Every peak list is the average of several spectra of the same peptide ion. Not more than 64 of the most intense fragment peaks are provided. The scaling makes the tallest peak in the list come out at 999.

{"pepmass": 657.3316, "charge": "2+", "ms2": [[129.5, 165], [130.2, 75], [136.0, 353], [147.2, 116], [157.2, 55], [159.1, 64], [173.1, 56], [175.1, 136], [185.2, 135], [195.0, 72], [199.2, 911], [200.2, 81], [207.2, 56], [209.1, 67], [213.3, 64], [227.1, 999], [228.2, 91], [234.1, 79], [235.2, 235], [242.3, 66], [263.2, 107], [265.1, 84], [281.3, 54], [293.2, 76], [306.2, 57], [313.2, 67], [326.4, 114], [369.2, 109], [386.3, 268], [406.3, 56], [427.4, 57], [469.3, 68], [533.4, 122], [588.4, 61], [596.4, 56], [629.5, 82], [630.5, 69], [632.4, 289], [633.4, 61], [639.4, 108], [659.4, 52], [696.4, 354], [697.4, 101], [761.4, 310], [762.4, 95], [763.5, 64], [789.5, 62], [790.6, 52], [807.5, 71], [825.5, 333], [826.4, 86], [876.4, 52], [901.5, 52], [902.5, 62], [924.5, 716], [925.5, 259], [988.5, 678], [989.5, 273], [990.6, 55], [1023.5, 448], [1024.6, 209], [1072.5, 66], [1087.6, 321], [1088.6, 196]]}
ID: LLVYEYM[Oxidation]PNR
Confidence in the match: almost certain, 99%
Modifications: oxidation on M7
Formula: C60H92N14O17S
Explained intensity: 51%
Backbone bonds with an ion: 7 of 9
Order not shown by the fragments: P8-N9
Fragment ions: immonium Y at 136.0, y1-H2O at 157.2, y1 at 175.1, a2 at 199.2, b2-H2O at 209.1, b2 at 227.1, b3 at 326.4, y3-NH3 at 369.2, y3 at 386.3, y4 at 533.4, y5 at 696.4, y5+i at 697.4, y6-H2O at 807.5, y6 at 825.5, y6+i at 826.4, y7 at 988.5, y7+i at 989.5, y8 at 1087.6, y8+i at 1088.6

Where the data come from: The specimen is from Zea mays. The fragmentation method was HCD. Fragment masses are of low resolution, good to about 0.5 m/z.